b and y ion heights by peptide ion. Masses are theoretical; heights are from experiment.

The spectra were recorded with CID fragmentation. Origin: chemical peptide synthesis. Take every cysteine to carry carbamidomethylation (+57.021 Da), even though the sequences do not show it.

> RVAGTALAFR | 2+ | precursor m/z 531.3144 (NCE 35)
175.119	33	y1
243.145	1	b5++
256.177	2	b2
278.664	1	b6++
289.176	1	y5++
322.187	6	y2
327.214	3	b3
335.206	6	b7++
368.211	1	y7++
370.724	2	b8++
384.235	2	b4
393.224	8	y3
444.259	1	b9++
453.264	4	y9++
485.283	6	b5
506.309	5	y4
556.320	20	b6
577.346	9	y5
669.404	51	b7
678.393	6	y6
735.415	16	y7
740.441	100	b8
806.452	61	y8
887.510	77	b9
905.520	71	y9

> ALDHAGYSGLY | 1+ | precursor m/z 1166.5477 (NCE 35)
352.187	1	y3
437.214	5	b4
439.219	1	y4
508.251	19	b5
565.273	10	b6
602.282	1	y5
659.304	1	y6
728.336	40	b7
730.341	3	y7
815.368	18	b8
867.400	22	y8
872.390	25	b9
982.427	10	y9
985.474	100	b10
1095.510	1	y10

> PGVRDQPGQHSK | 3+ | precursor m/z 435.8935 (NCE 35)
147.113	4	y1
155.081	1	b2
186.106	1	y3++
234.145	7	y2
254.150	2	b3
263.143	49	b5++
327.172	43	y6++
371.204	5	y3
375.698	8	b7++
391.201	19	y7++
404.209	12	b8++
410.251	15	b4
448.715	9	y8++
468.238	7	b9++
499.262	7	y4
525.278	31	b5
526.765	28	y9++
536.768	54	b10++
556.284	12	y5
576.299	21	y10++
580.284	27	b11++
604.810	100	y11++
653.337	29	y6
750.389	2	b7
781.395	3	y7
935.469	2	b9

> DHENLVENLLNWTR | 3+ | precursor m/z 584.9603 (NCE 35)
175.119	3	y1
253.093	3	b2
276.167	15	y2
288.648	3	y4++
305.135	1	b5++
345.190	8	y5++
354.669	8	b6++
382.136	1	b3
401.732	3	y6++
419.190	7	b7++
458.754	9	y7++
462.246	30	y3
476.212	19	b8++
496.179	3	b4
523.275	17	y8++
532.754	98	b9++
576.289	75	y4
589.296	2	b10++
609.263	14	b5
629.351	2	y10++
646.318	27	b11++
686.373	1	y11++
689.373	100	y5
708.331	19	b6
739.357	32	b12++
750.894	2	y12++
789.881	27	b13++
802.457	4	y6
819.423	1	y13++
837.374	9	b7
916.500	6	y7
951.417	27	b8
1045.542	5	y8
1064.501	16	b9
1144.611	1	y9
1177.585	2	b10
1291.628	1	b11

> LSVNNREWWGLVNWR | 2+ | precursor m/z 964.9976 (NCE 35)
300.192	1	b3
361.198	10	y2
407.214	1	b7++
414.235	2	b4
475.241	16	y3
500.254	5	b8++
528.278	2	b5
574.310	21	y4
593.294	2	b9++
621.804	4	b10++
623.312	1	y9++
678.346	5	b11++
684.379	22	b6
687.394	11	y5
701.362	9	y10++
744.415	66	y6
758.384	21	y11++
784.902	3	b13++
813.421	42	b7
815.405	8	y12++
864.940	14	y13++
877.942	6	b14++
908.456	14	y14++
930.494	62	y7
999.501	25	b8
1116.574	100	y8
1185.580	30	b9
1242.601	20	b10
1245.616	68	y9
1355.686	30	b11
1401.717	1	y10
1454.754	39	b12
1515.760	1	y11
1568.797	24	b13
1629.803	1	y12
1754.876	26	b14

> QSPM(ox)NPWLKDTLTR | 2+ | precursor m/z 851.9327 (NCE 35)
276.167	1	y2
313.151	1	b3
389.251	2	y3
460.186	1	b4
490.298	39	y4
549.774	1	b9++
565.322	4	y9++
574.229	3	b5
605.325	16	y5
607.287	4	b10++
622.343	7	y10++
671.282	4	b6
695.861	5	y11++
714.353	3	b12++
733.420	17	y6
744.387	100	y12++
846.504	3	y7
857.361	2	b7
970.445	4	b8
1032.584	5	y8
1098.540	2	b9
1129.636	34	y9
1213.567	8	b10
1243.679	6	y10
1314.615	1	b11
1390.715	1	y11
1427.699	2	b12
1487.767	4	y12
1528.746	4	b13
1574.800	1	y13

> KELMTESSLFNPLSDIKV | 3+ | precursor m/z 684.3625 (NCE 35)
246.181	11	y2
258.145	1	b2
281.166	1	y5++
302.162	1	b5++
359.265	3	y3
371.229	2	b3
386.234	4	y7++
410.199	1	b7++
443.256	4	y8++
474.292	2	y4
502.269	2	b4
510.258	4	b9++
516.790	5	y9++
561.324	7	y5
573.332	2	y10++
583.792	6	b10++
603.317	4	b5
616.848	6	y11++
640.813	16	b11++
674.408	7	y6
689.340	1	b12++
724.885	2	y13++
732.360	3	b6
745.882	5	b13++
771.461	14	y7
775.409	3	y14++
789.398	4	b14++
819.392	2	b7
840.929	2	y15++
846.911	15	b15++
885.504	13	y8
897.471	1	y16++
903.453	100	b16++
906.424	4	b8
961.993	1	y17++
967.501	26	b17++
1019.508	5	b9
1032.572	9	y9
1145.656	1	y10
1166.576	3	b10
1232.688	1	y11
1280.619	2	b11
1319.721	1	y12
1377.672	1	b12
1448.763	1	y13
1490.756	1	b13
1549.811	1	y14
1577.788	1	b14
1692.815	1	b15
1805.899	1	b16

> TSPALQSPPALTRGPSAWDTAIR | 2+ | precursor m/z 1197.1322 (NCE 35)
357.177	1	b4
359.240	1	y3
460.288	91	y4
470.261	2	b5
575.315	5	y5
598.320	2	b6
615.323	1	y11++
665.847	1	y12++
685.352	2	b7
689.378	1	b14++
722.389	1	y13++
737.904	1	b15++
757.907	1	y14++
761.394	6	y6
781.420	3	b16++
782.404	2	b8
806.434	1	y15++
816.939	2	b17++
832.431	5	y7
854.960	48	y16++
879.457	1	b9
898.476	14	y17++
909.979	1	b18++
919.463	2	y8
950.494	4	b10
967.492	2	b19++
1016.516	8	y9
1019.047	5	y19++
1053.534	2	b21++
1054.566	4	y20++
1063.578	4	b11
1073.537	36	y10
1103.092	17	y21++
1110.076	2	b22++
1146.608	10	y22++
1164.626	13	b12
1229.639	1	y11
1320.727	13	b13
1330.686	2	y12
1377.749	7	b14
1443.770	2	y13
1474.801	2	b15
1514.807	1	y14
1561.833	1	b16
1632.870	3	b17
1708.913	3	y16
1795.945	2	y17
1818.950	3	b18
1924.004	1	y18
1933.977	100	b19

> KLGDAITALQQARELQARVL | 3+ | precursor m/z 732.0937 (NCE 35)
231.170	1	y2
242.186	1	b2
243.140	1	b5++
299.208	1	b3
350.205	1	b7++
350.229	1	y6++
387.271	1	y3
414.235	4	b4
442.266	1	b9++
458.309	1	y4
485.272	1	b5
492.801	1	y8++
506.295	1	b10++
528.320	1	y9++
570.325	1	b11++
586.367	1	y5
592.349	1	y10++
598.356	3	b6
656.378	2	y11++
699.404	3	b7
699.451	3	y6
712.920	6	y12++
748.415	8	b14++
748.439	8	y13++
770.441	1	b8
798.963	31	y14++
804.957	1	b15++
828.494	1	y7
855.505	20	y15++
868.986	1	b16++
883.525	1	b9
891.023	45	y16++
904.505	1	b17++
948.537	10	y17++
977.047	100	y18++
982.555	1	b18++
984.595	1	y8
1011.583	1	b10
1032.090	1	b19++
1033.589	79	y19++
1055.632	1	y9
1139.642	1	b11
1183.691	1	y10
1210.679	1	b12
1311.749	1	y11
1366.780	1	b13
1424.833	1	y12
1495.823	1	b14
1495.870	1	y13
1608.907	1	b15

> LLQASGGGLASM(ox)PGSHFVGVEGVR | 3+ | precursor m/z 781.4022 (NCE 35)
227.175	1	b2
274.187	1	y2
280.164	1	y5++
331.209	1	y3
355.234	11	b3
358.208	1	y7++
426.271	8	b4
460.251	3	y4
500.272	5	y9++
513.303	7	b5
543.788	2	y10++
559.320	2	y5
570.325	7	b6
572.299	3	y11++
616.341	9	y6
620.825	43	y12++
627.346	5	b7
684.367	8	b8
694.343	27	y13++
715.410	4	y7
737.859	65	y14++
740.864	5	b16++
773.378	54	y15++
797.452	13	b9
814.398	1	b17++
829.920	15	y16++
858.430	28	y17++
862.478	3	y8
863.933	5	b18++
868.489	18	b10
886.941	43	y18++
892.443	2	b19++
915.452	100	y19++
941.978	3	b20++
955.521	8	b11
958.968	94	y20++
994.486	93	y21++
999.537	4	y9
1006.499	1	b21++
1058.516	43	y22++
1084.544	4	b23++
1086.569	2	y10
1102.556	10	b12
1115.058	1	y23++
1143.591	1	y11
1199.609	1	b13
1240.643	4	y12
1343.662	1	b15
1387.679	1	y13
1474.711	1	y14

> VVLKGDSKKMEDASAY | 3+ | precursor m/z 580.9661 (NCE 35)
182.081	11	y1
199.144	3	b2
249.176	1	b5++
253.118	5	y2
312.228	1	b3
340.150	1	y3
350.205	1	b7++
411.187	1	y4
414.253	1	b8++
440.323	1	b4
457.700	1	y8++
478.300	1	b9++
497.345	2	b5
526.214	1	y5
543.821	1	b10++
608.342	4	b11++
612.372	20	b6
622.777	1	y11++
651.288	2	y12++
655.257	1	y6
665.855	7	b12++
699.404	1	b7
701.374	8	b13++
715.335	4	y13++
744.890	48	b14++
771.877	27	y14++
780.409	100	b15++
786.297	1	y7
821.411	1	y15++
827.499	2	b8
914.392	1	y8
955.594	1	b9
1042.487	1	y9
1086.634	1	b10
1129.519	1	y10
1215.677	1	b11
1301.568	1	y12